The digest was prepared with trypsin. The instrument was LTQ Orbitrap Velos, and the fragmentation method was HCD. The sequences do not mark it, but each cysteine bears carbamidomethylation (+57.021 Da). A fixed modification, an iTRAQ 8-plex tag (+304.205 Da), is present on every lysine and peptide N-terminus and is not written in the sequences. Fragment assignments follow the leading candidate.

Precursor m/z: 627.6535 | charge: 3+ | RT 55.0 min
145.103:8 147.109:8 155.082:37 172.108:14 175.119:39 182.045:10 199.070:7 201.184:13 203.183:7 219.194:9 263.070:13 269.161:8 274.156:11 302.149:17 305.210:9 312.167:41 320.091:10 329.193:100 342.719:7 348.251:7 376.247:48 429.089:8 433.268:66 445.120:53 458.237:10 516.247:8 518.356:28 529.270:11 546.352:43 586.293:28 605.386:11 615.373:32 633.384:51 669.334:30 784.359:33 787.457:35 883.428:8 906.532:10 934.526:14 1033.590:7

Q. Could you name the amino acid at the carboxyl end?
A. Residue: arginine (R).

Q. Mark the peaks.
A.
mz,ion
175.119,y1+
329.193,y3+
458.237,y4+
529.270,y5+
586.293,y6+
376.247,b1+
433.268,b2+
546.352,b3+
633.384,b4+
787.457,b6+
934.526,b7+
1033.590,b8+
312.167,y3-NH3+
669.334,y7-CH4SO+
784.359,y8-CH4SO+
883.428,y9-CH4SO+
615.373,b4-H2O+
348.251,a1+
518.356,a3+
605.386,a4+
906.532,a7+
155.082,int(PG)
263.070,int(DM(+15.99))
302.149,int(PGF)
320.091,int(DM(+15.99)G)
516.247,int(PGFVD)
305.210,tag ion

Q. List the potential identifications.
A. AGLSPGFVDM(+15.99)GAEPGR
Match confidence: 99%

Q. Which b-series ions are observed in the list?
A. b1, b2, b3, b4, b6, b7 and b8.

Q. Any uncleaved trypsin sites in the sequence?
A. No missed sites.

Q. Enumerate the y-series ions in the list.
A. y1, y3, y4, y5 and y6.